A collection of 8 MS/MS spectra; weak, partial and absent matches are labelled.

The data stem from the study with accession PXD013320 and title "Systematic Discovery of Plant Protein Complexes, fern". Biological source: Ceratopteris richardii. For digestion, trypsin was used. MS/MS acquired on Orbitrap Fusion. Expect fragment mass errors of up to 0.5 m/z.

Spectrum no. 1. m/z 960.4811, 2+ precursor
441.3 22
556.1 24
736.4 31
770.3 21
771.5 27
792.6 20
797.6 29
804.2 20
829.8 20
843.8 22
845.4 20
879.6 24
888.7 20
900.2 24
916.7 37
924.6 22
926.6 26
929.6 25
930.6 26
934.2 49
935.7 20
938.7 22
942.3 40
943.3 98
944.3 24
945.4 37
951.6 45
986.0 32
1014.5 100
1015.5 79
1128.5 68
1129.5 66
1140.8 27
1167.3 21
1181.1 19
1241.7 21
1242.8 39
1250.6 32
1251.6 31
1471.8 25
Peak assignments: 770.3 [y6] | 1014.5 [y8 +PF] | 1128.5 [y9 +N] | 1241.7 [y10 +L] | 1471.8 [y12 +TE] | 736.4 [y12 2+] | 843.8 [y14 2+ +IT] | 792.6 [b7] | 951.6 [precursor-H2O 2+] | 1015.5 [y8 13C]
ID: SFITTELNPFFDSFVR (0.90)

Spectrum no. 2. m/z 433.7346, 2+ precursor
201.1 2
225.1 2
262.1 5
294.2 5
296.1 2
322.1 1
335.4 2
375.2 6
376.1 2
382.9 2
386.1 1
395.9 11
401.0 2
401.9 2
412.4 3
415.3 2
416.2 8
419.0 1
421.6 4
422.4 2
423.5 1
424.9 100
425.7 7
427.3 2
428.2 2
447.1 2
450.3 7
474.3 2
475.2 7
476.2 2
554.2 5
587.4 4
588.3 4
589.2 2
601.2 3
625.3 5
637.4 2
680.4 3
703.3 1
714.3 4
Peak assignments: 262.1 [y2 +DK] | 637.4 [y5 +YVI] | 475.2 [b4-NH3] | 587.4 [b5-H2O] | 424.9 [precursor-H2O 2+] | 476.2 [b4-NH3 13C]
ID: QTYVIDK (0.80)

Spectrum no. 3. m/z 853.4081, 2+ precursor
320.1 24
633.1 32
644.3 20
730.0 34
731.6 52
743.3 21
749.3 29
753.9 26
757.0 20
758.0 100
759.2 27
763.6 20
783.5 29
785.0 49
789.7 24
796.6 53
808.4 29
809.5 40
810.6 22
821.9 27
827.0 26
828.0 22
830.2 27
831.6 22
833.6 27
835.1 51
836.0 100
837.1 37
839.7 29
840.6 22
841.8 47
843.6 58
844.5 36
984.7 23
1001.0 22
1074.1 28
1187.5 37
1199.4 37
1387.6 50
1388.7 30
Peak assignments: no assignments
ID: unidentified

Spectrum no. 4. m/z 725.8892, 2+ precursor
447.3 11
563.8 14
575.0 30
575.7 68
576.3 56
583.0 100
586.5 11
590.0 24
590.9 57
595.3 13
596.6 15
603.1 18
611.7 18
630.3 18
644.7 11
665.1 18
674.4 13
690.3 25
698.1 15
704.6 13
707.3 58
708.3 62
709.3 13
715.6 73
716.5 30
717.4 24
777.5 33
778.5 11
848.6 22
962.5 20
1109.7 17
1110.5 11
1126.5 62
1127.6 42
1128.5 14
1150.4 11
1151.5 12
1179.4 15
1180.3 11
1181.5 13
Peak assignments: 630.3 [y5] | 777.5 [y6 +F] | 848.6 [y7 +A] | 962.5 [y8 +N] | 1109.7 [y9 +F] | 674.4 [b6] | 778.5 [y6 13C] | 1110.5 [y9 13C]
ID: IDIFNAFNDLLR (0.95)

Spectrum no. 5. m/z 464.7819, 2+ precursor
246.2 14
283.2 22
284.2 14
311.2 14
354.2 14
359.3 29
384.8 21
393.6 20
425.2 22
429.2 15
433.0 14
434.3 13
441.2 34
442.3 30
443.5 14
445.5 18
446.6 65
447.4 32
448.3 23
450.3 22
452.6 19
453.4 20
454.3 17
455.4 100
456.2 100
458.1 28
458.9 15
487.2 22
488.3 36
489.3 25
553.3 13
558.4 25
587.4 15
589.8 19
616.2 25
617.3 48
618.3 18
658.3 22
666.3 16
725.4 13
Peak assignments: 488.3 [y4] | 587.4 [y5 +V] | 658.3 [y6 +A] | 441.2 [b5] | 456.2 [precursor-H2O 2+]
ID: AAQAVSIIR (0.85)

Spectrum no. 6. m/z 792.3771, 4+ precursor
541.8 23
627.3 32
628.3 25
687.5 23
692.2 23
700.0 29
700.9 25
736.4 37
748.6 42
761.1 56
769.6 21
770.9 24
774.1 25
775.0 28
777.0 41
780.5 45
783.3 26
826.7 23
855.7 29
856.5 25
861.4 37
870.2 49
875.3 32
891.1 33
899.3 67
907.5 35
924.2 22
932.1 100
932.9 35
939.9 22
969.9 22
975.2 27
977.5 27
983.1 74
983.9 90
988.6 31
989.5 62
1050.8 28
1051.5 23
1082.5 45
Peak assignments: no assignments
ID: none found

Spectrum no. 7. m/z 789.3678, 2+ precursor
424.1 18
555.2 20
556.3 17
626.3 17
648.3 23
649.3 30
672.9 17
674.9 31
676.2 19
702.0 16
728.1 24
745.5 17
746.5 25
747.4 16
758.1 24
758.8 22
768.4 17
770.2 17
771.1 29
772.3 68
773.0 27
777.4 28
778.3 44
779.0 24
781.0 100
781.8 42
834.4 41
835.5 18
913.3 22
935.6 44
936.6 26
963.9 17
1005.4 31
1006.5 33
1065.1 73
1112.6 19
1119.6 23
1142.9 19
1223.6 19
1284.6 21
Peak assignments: no assignments
ID: not identified

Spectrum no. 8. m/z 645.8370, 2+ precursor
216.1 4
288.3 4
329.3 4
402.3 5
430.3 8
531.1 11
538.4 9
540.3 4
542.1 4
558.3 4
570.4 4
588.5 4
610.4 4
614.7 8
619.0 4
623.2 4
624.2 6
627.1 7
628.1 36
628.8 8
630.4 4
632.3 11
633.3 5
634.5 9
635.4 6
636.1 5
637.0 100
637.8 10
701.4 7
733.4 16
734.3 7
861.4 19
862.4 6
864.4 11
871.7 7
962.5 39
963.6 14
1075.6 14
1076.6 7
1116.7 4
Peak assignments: no assignments
ID: unidentified